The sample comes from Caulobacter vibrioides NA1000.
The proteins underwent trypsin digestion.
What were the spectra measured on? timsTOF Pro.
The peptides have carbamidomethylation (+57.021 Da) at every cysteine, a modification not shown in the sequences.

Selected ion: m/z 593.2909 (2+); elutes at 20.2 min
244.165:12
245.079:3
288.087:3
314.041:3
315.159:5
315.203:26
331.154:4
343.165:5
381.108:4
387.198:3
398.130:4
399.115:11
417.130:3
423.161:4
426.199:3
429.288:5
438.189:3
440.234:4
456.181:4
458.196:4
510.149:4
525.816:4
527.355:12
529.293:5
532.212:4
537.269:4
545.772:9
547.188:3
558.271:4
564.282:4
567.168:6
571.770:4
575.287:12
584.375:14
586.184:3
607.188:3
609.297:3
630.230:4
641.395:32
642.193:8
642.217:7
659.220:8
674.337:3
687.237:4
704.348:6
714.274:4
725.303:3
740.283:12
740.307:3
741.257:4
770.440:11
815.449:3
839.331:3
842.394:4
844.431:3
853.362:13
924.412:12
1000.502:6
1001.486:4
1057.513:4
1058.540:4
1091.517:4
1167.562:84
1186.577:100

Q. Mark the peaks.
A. 244.165 y2 +PK, 315.203 y3 +A, 527.355 y5 +VI, 584.375 y6 +G, 641.395 y7 +G, 770.440 y8 +E, 1000.502 y10 +DD, 1057.513 y11 +G, 659.220 b7, 398.130 b4-H2O, 399.115 b4-NH3, 642.193 b7-NH3, 740.283 b8-H2O, 741.257 b8-NH3, 853.362 b9-H2O, 924.412 b10-H2O

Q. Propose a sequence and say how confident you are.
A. QGDDEGGVIAPK
Conf.: 99%

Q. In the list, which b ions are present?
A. b7.

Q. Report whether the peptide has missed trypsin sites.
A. It has none.